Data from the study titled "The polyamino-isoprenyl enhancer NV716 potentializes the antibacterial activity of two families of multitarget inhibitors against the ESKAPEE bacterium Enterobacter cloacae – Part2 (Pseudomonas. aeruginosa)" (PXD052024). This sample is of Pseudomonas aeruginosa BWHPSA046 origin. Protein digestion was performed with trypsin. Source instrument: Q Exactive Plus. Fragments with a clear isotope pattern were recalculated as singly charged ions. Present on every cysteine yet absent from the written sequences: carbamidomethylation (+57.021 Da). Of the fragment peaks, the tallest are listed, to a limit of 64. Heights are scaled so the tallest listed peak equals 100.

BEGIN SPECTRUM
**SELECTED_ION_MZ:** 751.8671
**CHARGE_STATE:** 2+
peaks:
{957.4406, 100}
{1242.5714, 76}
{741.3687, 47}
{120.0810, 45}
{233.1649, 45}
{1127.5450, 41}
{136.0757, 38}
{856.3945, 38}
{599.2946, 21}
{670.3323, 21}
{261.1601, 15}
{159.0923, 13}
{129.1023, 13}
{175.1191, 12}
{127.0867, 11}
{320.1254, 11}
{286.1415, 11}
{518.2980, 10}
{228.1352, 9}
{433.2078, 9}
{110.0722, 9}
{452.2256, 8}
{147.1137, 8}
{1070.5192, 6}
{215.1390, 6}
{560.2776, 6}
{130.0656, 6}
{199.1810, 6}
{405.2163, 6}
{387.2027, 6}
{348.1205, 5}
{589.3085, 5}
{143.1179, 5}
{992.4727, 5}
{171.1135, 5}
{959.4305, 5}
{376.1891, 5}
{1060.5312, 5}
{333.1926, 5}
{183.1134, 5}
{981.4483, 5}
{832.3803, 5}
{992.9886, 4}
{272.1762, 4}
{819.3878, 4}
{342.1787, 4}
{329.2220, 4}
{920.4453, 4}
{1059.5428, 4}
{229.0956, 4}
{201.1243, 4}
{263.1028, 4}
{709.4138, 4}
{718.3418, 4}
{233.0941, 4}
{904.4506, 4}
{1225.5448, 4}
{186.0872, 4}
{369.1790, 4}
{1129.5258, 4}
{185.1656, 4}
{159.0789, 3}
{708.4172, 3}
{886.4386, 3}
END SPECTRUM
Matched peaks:
175.12	y1 +R
452.23	y3 +YN
599.29	y4 +F
670.33	y5 +A
741.37	y6 +A
856.39	y7 +D
957.44	y8 +T
1070.52	y9 +L
1127.55	y10 +G
1242.57	y11 +D
261.16	b2 +LF
376.19	b3 +D
433.21	b4 +G
904.45	b9
1225.54	y11-NH3
886.44	b9-H2O
233.16	a2
405.22	a4
143.12	internal-GL-CO
171.11	internal-GL
215.14	internal-LT
263.10	internal-FD
286.14	internal-DGL
320.13	internal-FDG
120.08	imm F
136.08	imm Y
What it could be:
1) LFDGLTDAAFYNR: 99%
Formula: C69H99N17O21
Error: -0.3 ppm
Share of listed intensity explained: 74%
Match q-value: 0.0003
Order taken from the database: L1-F2, Y11-N12